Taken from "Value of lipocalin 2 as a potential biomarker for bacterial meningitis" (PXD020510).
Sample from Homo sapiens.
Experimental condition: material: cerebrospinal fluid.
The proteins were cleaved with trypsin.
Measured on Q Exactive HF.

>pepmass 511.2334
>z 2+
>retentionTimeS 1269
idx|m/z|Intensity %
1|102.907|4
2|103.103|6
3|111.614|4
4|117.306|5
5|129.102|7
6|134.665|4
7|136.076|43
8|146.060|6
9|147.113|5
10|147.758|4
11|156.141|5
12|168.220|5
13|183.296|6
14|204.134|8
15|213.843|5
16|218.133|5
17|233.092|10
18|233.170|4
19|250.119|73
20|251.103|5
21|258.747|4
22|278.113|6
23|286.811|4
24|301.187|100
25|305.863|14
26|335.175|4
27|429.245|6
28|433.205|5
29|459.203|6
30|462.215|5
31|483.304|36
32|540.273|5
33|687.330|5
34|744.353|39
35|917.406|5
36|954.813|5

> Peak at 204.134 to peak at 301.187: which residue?
The interval measures 97.053 and matches proline (P), residue mass 97.053.

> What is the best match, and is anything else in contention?
- NYGEEGAPGK (0.99)

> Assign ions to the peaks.
y_1 = 147.11, y_2 = 204.13, y_3 = 301.19, y_5 = 429.25, y_7 = 687.33, y_8 = 744.35, b_2 = 278.11, y_1-H2O = 129.10, y_6-H2O = 540.27, a_2 = 250.12, imm Y = 136.08

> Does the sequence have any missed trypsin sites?
None present.